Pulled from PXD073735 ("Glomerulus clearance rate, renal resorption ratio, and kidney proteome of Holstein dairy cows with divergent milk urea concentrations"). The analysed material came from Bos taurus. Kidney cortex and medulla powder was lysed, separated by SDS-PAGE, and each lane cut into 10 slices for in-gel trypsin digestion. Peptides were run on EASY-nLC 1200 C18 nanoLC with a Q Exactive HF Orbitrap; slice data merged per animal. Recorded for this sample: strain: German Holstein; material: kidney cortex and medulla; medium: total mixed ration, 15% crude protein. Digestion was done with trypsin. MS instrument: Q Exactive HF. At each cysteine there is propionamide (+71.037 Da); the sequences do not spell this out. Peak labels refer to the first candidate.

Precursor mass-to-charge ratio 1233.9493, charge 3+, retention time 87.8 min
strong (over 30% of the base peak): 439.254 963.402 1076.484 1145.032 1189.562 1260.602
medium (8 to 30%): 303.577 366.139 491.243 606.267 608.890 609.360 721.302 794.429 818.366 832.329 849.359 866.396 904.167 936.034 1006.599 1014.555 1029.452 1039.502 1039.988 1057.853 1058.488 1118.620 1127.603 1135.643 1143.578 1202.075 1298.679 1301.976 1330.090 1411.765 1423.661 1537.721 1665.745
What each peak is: 491.243 (y4); 606.267 (y5); 721.302 (y6); 849.359 (y7); 963.402 (y8); 1076.484 (y9); 1189.562 (y10); 1260.602 (y11); 1423.661 (y12); 1537.721 (y13); 1665.745 (y14); 1039.502 (y18 2+); 1145.032 (y20 2+); 794.429 (b8); 1006.599 (b10); 1135.643 (b11); 1298.679 (b12); 1411.765 (b13); 832.329 (y7-NH3); 1058.488 (y9-H2O); 1118.620 (b11-NH3); 439.254 (internal PLLD); 609.360 (internal PLLDAV)
Peptide: GVQPLLDAVLEYLPNPSEVQNYAILNQDDSQEK
Probability correct: 0.99
Lower-ranked matches: none close
Mods: none; Formula: C163H255N41O57; Theoretical neutral mass: 3698.8316 Da; Error: -1.5 ppm; Intensity explained: 73%; Backbone bonds with an ion: 17 of 32; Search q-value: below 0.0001; Observed mass: 3698.826 Da